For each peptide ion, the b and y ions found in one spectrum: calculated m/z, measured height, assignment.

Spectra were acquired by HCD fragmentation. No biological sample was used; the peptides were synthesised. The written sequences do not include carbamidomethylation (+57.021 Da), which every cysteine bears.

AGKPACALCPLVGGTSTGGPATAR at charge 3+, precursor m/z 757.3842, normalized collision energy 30
129.0659 1 b2
175.1190 5 y1
246.1561 5 y2
257.1608 7 b3
286.6612 1 y6²⁺
315.1719 2 y7²⁺
328.6629 2 b7²⁺
347.2037 4 y3
354.2136 4 b4
365.6957 1 y8²⁺
385.2049 2 b8²⁺
409.2118 1 y9²⁺
418.2408 1 y4
425.2507 4 b5
459.7356 1 y10²⁺
465.2202 12 b9²⁺
488.2463 1 y11²⁺
513.7466 12 b10²⁺
515.2936 12 y5
516.7571 1 y12²⁺
570.2886 13 b11²⁺
572.3151 18 y6
585.2814 8 b6
619.8228 4 b12²⁺
629.3365 46 y7
648.3336 2 b13²⁺
656.3185 8 b7
671.3597 11 y15²⁺
676.8443 1 b14²⁺
727.3682 1 b15²⁺
730.3842 30 y8
751.3750 3 y16²⁺
769.4025 19 b8
817.4163 33 y9
918.4639 12 y10
929.4332 35 b9
975.4854 21 y11
1026.4860 1 b10
1032.5068 100 y12
1131.5753 24 y13
1139.5699 16 b11
1238.6384 7 b12
1244.6593 2 y14
1295.6599 2 b13
1341.7122 6 y15
1352.6814 1 b14
1501.7428 1 y16

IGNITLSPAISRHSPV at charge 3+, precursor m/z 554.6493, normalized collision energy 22
118.0863 1 y1
171.1128 13 b2
215.1390 9 y2
285.1557 30 b3
302.1711 3 y3
341.6852 1 y6²⁺
398.2398 15 b4
439.2299 1 y4
482.2722 11 y9²⁺
499.2875 3 b5
525.7881 17 y10²⁺
582.3302 26 y11²⁺
612.3715 1 b6
632.8541 100 y12²⁺
680.8884 1 b13²⁺
682.3631 2 y6
689.3961 20 y13²⁺
699.4036 1 b7
724.4044 2 b14²⁺
746.4175 21 y14²⁺
774.9283 40 y15²⁺
795.4471 1 y7
796.4564 1 b8
866.4843 1 y8
867.4935 1 b9
963.5370 3 y9
1050.5691 2 y10
1163.6531 1 y11
1264.7008 1 y12

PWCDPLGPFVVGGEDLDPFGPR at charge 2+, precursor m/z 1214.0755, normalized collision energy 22
175.1190 6 y1
284.1393 12 b2
329.1932 9 y3
444.1700 17 b3
559.1970 99 b4
573.3143 100 y5
688.3413 12 y6
769.3338 25 b6
801.4254 13 y7
826.3552 31 b7
916.4523 7 y8
934.9807 42 y18²⁺
992.4942 6 y19²⁺
1070.4764 9 b9
1072.5095 11 y20²⁺
1159.5378 48 y11
1165.5492 13 y21²⁺
1169.5448 29 b10
1258.6062 27 y12
1268.6133 37 b11
1357.6747 10 y13
1601.7958 22 y15
1854.8367 25 b17
1868.9541 25 y18

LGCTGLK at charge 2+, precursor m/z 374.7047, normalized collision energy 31
147.1128 11 y1
171.1128 10 b2
260.1969 5 y2
289.6520 3 y5²⁺
317.2183 10 y3
418.2660 12 y4
489.2126 3 b5
578.2966 21 y5
635.3181 100 y6

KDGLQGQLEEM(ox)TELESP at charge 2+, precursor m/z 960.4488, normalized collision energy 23
116.0706 18 y1
203.1026 45 y2
332.1452 9 y3
445.2293 11 y4
542.2933 16 b5
673.8165 11 b12²⁺
727.3734 11 b7
738.3378 45 b13²⁺
794.8798 34 b14²⁺
840.4574 14 b8
859.4011 86 b15²⁺
902.9171 100 b16²⁺
969.5000 16 b9
1098.5426 9 b10
1245.5780 8 b11

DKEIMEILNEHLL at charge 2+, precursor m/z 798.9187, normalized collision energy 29
132.1019 7 y1
244.1292 69 b2
245.1860 16 y2
373.1718 100 b3
382.2449 45 y3
486.2558 65 b4
511.2875 16 y4
608.2999 8 b10²⁺
617.2963 27 b5
625.3304 48 y5
676.8294 84 b11²⁺
733.3714 43 b12²⁺
738.4145 56 y6
741.4053 23 y12²⁺
746.3389 26 b6
851.4985 39 y7
859.4230 29 b7
972.5070 19 b8
980.5411 68 y8
1086.5499 5 b9
1111.5817 78 y9
1215.5925 17 b10
1224.6656 44 y10
1353.7083 24 y11

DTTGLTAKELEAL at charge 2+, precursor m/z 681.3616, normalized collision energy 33
132.1019 89 y1
203.1390 100 y2
217.0819 34 b2
318.1296 3 b3
332.1816 5 y3
375.1510 31 b4
459.2324 4 b9²⁺
488.2351 19 b5
494.2897 1 y9²⁺
515.7744 2 b10²⁺
580.2957 4 b11²⁺
589.2828 15 b6
615.8143 3 b12²⁺
660.3199 8 b7
702.4033 20 y6
773.4404 19 y7
788.4149 4 b8
874.4880 33 y8
917.4575 31 b9
987.5721 7 y9
1030.5415 18 b10
1044.5935 11 y10
1145.6412 4 y11
1159.5841 17 b11
1230.6212 4 b12

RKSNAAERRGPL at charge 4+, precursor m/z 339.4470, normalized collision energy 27
143.1053 2 b2²⁺
186.6213 5 b3²⁺
229.1547 5 y2
243.6428 4 b4²⁺
279.1613 2 b5²⁺
285.2033 14 b2
299.6928 26 y5²⁺
357.2040 5 b9³⁺
364.2141 11 y6²⁺
372.2354 18 b3
376.2111 2 b10³⁺
379.2012 7 b7²⁺
399.7327 59 y7²⁺
400.2266 25 y11³⁺
435.2512 100 y8²⁺
442.2773 2 y4
486.2783 5 b4
492.2727 28 y9²⁺
535.7887 12 y10²⁺
599.8362 3 y11²⁺

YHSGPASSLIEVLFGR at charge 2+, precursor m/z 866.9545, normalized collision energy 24
175.1190 3 y1
232.1404 4 y2
301.1295 100 b2
379.2088 7 y3
388.1616 31 b3
445.1830 10 b4
492.2929 11 y4
591.3613 5 y5
613.2729 5 b6
700.3049 5 b7
716.8934 2 y14²⁺
720.4039 8 y6
785.4229 27 y15²⁺
787.3369 2 b8
833.4880 4 y7
900.4210 3 b9
946.5720 3 y8
1013.5051 4 b10
1033.6040 8 y9
1120.6361 6 y10
1142.5476 2 b11
1241.6161 5 b12
1288.7260 20 y12
1345.7474 28 y13
1354.7002 4 b13
1432.7794 76 y14

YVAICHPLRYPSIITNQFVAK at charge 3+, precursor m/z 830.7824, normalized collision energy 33
147.1128 29 y1
218.1499 71 y2
263.1390 100 b2
317.2183 26 y3
334.1761 90 b3
464.2867 23 y4
555.7975 9 b9²⁺
706.3882 9 y6
729.3715 15 b12²⁺
744.3497 12 b6
785.9136 23 b13²⁺
807.4359 22 y7
842.4556 17 b14²⁺
873.9987 86 y15²⁺
920.5200 16 y8
942.5281 42 y16²⁺
950.0009 24 b16²⁺
1014.0302 29 b17²⁺
1022.5435 39 y17²⁺
1079.0854 21 y18²⁺
1114.6041 50 y19²⁺
1217.6888 10 y11

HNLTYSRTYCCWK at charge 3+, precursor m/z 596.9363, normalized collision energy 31
147.1128 34 y1
252.1091 47 b2
333.1921 18 y2
365.1932 7 b3
648.7932 18 b10²⁺
653.2534 8 y4
712.8079 30 y10²⁺
728.8085 22 b11²⁺
769.3500 61 y11²⁺
826.3714 100 y12²⁺
917.3644 6 y6

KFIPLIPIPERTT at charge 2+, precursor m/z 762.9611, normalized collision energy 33
120.0655 1 y1
276.1707 11 b2
377.2143 4 y3
389.2547 41 b3
407.2269 1 y7²⁺
463.7689 1 y8²⁺
486.3075 1 b4
568.8373 2 y10²⁺
599.3915 6 b5
603.3097 10 y5
625.3793 2 y11²⁺
712.4756 11 b6
716.3937 1 y6
813.4465 80 y7
922.6124 1 b8
926.5306 10 y8
1039.6146 5 y9
1136.6674 100 y10
1249.7515 6 y11
1396.8198 2 y12